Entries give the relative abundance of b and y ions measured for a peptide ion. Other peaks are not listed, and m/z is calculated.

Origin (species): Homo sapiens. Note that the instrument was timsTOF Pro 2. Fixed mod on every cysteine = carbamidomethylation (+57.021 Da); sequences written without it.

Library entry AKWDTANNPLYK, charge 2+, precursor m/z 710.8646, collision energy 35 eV
* 200.139 -> 57 = b2;
* 310.176 -> 32 = y2;
* 386.219 -> 34 = b3;
* 423.260 -> 29 = y3;
* 501.246 -> 49 = b4;
* 520.313 -> 76 = y4;
* 602.293 -> 29 = b5;
* 634.356 -> 24 = y5;
* 673.330 -> 23 = b6;
* 748.399 -> 12 = y6;
* 787.373 -> 31 = b7;
* 819.436 -> 26 = y7;
* 901.416 -> 40 = b8;
* 920.484 -> 10 = y8;
* 998.469 -> 31 = b9;
* 1035.510 -> 27 = y9;
* 1111.553 -> 24 = b10;
* 1221.590 -> 100 = y10;
* 1274.616 -> 12 = b11

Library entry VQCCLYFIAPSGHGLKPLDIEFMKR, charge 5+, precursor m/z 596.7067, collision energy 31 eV
* 228.134 -> 35 = b2;
* 291.165 -> 59 = y4^2;
* 412.228 -> 37 = y6^2;
* 434.254 -> 26 = y3;
* 526.284 -> 29 = y8^2;
* 548.196 -> 40 = b4;
* 574.810 -> 29 = y9^2;
* 581.323 -> 40 = y4;
* 638.858 -> 100 = y10^2;
* 661.280 -> 63 = b5;
* 710.365 -> 48 = y5;
* 823.449 -> 50 = y6;
* 824.343 -> 13 = b6;
* 864.467 -> 39 = y15^2;
* 912.993 -> 84 = y16^2;
* 938.476 -> 61 = y7;
* 948.512 -> 49 = y17^2;
* 971.411 -> 57 = b7;
* 1051.560 -> 35 = y8;
* 1078.588 -> 94 = y19^2;
* 1148.613 -> 26 = y9;
* 1276.708 -> 12 = y10

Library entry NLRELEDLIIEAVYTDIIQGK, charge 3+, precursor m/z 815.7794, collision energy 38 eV
* 332.193 -> 26 = y3;
* 435.719 -> 50 = b7^2;
* 445.277 -> 87 = y4;
* 469.253 -> 45 = y8^2;
* 492.261 -> 66 = b8^2;
* 548.803 -> 53 = b9^2;
* 558.361 -> 8 = y5;
* 605.346 -> 58 = b10^2;
* 626.362 -> 19 = b5;
* 669.867 -> 51 = b11^2;
* 673.388 -> 64 = y6;
* 705.385 -> 35 = b12^2;
* 755.405 -> 61 = b6;
* 774.436 -> 38 = y7;
* 870.432 -> 61 = b7;
* 937.499 -> 58 = y8;
* 983.516 -> 64 = b8;
* 1036.567 -> 50 = y9;
* 1096.600 -> 100 = b9;
* 1107.604 -> 23 = y10;
* 1109.602 -> 39 = y19^2;
* 1209.684 -> 33 = b10;
* 1236.647 -> 25 = y11;
* 1349.731 -> 8 = y12;
* 1409.763 -> 8 = b12;
* 1508.832 -> 9 = b13